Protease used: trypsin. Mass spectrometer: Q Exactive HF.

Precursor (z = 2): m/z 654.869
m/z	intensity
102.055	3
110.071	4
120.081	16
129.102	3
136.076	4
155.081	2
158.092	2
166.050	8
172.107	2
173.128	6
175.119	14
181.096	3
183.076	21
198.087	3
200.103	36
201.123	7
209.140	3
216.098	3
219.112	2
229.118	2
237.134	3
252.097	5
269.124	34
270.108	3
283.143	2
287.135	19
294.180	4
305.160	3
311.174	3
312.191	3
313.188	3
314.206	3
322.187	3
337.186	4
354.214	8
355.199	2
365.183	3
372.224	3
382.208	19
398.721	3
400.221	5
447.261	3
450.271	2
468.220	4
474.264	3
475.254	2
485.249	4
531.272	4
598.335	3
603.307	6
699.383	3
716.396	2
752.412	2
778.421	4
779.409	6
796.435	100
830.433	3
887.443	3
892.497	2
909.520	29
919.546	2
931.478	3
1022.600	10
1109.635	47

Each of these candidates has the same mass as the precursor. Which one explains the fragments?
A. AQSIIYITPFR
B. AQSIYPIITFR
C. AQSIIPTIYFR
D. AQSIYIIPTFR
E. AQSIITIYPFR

C, i.e. AQSIIPTIYFR.

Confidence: 99%
Peaks accounted for:
y1	175.12
y2	322.19
y3	485.25
y4	598.34
y5	699.38
y6	796.44
y6++	398.72
y7	909.52
y8	1022.60
y9	1109.64
b2	200.10
b3	287.14
b4	400.22
y1-NH3	158.09
y2-NH3	305.16
y3-NH3	468.22
y6-H2O	778.42
y6-NH3	779.41
y7-NH3	892.50
b2-NH3	183.08
b3-H2O	269.12
b3-NH3	270.11
b4-H2O	382.21
a2	172.11
a4	372.22
internal-SI-CO	173.13
internal-QS-H2O	198.09
internal-SI	201.12
internal-QS	216.10
internal-IPT-H2O	294.18
internal-IPT	312.19
internal-SII	314.21
internal-PTIY	475.25
imm F	120.08
imm Y	136.08
Probable second peptide in the scan: HVFFINEFTNIEAVER, charge 3, m/z 655.67; its peaks: b2 237.13, y4 474.26, b4 531.27, y5 603.31, y6 716.40, y7 830.43, b7 887.44, y8 931.48